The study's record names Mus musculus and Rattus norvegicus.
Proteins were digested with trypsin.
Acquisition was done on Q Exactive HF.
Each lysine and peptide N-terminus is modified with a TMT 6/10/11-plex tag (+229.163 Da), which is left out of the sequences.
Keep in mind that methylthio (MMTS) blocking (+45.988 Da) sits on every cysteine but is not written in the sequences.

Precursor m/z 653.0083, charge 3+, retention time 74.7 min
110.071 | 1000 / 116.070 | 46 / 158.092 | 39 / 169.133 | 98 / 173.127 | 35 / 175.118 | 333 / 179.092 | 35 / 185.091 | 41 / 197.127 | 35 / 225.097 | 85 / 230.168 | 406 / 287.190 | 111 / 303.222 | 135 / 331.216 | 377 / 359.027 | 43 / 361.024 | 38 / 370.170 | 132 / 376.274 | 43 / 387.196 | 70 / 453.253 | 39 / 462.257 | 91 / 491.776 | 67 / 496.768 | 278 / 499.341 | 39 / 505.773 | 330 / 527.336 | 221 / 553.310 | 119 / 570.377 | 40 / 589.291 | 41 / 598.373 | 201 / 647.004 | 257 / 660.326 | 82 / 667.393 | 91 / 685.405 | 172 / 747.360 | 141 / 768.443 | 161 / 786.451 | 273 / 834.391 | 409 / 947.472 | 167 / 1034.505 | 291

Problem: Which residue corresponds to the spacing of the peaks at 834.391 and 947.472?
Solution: Observed difference: 113.081. Matching residue: leucine or isoleucine (L/I). Residue mass: 113.084.

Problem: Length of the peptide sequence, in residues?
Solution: 17 residues in total.

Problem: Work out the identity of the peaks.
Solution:
110.07 imm. H
158.09 y1-NH3
169.13 internal-PV-CO
175.12 y1
197.13 internal-PV
225.10 internal-HS
230.17 cleaved tag
303.22 a1
331.22 b1
370.17 y3-NH3
387.20 y3
453.25 b7-H2O++
462.26 b7++
496.77 b8-H2O++
499.34 a3
505.77 b8++
527.34 b3
553.31 b9-H2O++
570.38 a4
589.29 y5
598.37 b4
647.00 prec-H2O+++
660.33 y6
667.39 b5-H2O
685.41 b5
747.36 y7
768.44 b6-H2O
786.45 b6
834.39 y8
947.47 y9
1034.51 y10

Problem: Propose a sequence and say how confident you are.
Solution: TPVASTHSISSATTPDR
Reliability: 99%
Lower-ranked matches: none

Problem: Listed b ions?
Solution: b1, b3, b4, b5, b6, b7 and b8.